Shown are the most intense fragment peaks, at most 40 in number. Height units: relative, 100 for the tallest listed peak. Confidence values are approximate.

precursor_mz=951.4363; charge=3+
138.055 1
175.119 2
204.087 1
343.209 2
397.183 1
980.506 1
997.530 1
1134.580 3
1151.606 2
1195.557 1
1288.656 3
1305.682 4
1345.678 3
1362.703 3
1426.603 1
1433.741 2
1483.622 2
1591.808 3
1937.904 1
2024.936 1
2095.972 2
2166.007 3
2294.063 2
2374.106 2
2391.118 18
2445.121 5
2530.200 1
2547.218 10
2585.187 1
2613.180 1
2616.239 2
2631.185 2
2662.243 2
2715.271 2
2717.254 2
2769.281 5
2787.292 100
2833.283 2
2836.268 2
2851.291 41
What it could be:
1. (+42.01)-M(+15.99)DRPGAAASGC(+57.02)ESAAGPGPGPGASWRPAR [very likely, 90%]
Modified residues: acetylation on the N-terminus, oxidation on M1 and carbamidomethylation on C11; Calculated monoisotopic mass: 2851.2878 Da; Mass error: -0.3 ppm; Explained intensity: 17%; Cleavages seen: 11 of 28; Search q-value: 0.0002; Stretches of unproven order: M1-A7, G10-E12, S13-A14, P17-G18, P19-G20, P21-R26, P27-A28
Interpreted peaks:
- y_1, 175.119
- y_3, 343.209
- b_3-CH4SO, 397.183
- y_9-NH3, 980.506
- y_9, 997.530
- y_11-NH3, 1134.580
- y_11, 1151.606
- y_13-NH3, 1288.656
- y_13, 1305.682
- y_14-NH3, 1345.678
- y_14, 1362.703
- b_15-CH4SO, 1426.603
- y_15, 1433.741
- b_16-CH4SO, 1483.622
- y_17, 1591.808
- y_20, 1937.904
- y_21, 2024.936
- y_22, 2095.972
- y_26-H2O, 2374.106
- y_27-H2O, 2530.200

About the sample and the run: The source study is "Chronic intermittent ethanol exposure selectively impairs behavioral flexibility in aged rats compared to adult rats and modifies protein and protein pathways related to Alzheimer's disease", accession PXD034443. Species: Rattus norvegicus. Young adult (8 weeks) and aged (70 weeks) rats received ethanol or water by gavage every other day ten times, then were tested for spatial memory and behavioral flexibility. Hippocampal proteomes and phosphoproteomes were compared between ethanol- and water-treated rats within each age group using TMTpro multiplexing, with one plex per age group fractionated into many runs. Enzymatic digestion was performed using trypsin. The data come from Q Exactive HF.